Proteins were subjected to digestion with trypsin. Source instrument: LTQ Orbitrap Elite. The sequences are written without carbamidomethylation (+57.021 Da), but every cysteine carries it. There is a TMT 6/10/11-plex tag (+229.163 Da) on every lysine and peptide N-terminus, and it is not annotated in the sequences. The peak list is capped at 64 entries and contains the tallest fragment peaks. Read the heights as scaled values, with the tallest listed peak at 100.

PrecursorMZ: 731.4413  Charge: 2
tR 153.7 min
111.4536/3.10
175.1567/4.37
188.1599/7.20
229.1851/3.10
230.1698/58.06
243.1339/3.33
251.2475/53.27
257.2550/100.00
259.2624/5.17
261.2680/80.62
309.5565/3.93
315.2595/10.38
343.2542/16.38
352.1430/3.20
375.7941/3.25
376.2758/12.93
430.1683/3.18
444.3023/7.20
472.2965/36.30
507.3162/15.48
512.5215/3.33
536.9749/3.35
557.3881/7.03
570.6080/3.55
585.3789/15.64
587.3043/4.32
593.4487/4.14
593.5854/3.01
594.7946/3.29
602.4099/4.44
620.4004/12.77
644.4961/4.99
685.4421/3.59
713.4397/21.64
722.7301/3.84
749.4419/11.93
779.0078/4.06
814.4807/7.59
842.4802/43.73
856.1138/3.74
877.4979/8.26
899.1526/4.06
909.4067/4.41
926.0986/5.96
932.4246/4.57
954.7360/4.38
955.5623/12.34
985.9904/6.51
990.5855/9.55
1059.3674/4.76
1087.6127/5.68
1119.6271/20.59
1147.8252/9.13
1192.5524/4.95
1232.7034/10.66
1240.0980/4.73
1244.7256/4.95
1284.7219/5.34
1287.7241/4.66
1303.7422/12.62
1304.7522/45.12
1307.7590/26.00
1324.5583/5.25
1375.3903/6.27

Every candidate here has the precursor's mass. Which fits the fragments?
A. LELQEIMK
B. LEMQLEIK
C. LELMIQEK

LELQEIMK, labeled A.

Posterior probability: 99%
Peaks accounted for: y(1) at 376.2758, y(2) at 507.3162, y(3) at 620.4004, y(4) at 749.4419, y(5) at 877.4979, y(6) at 990.5855, y(7) at 1119.6271, b(1) at 343.2542, b(2) at 472.2965, b(3) at 585.3789, b(4) at 713.4397, b(5) at 842.4802, b(6) at 955.5623, a(1) at 315.2595, a(2) at 444.3023, a(3) at 557.3881, a(4) at 685.4421, a(5) at 814.4807, cleaved tag at 230.1698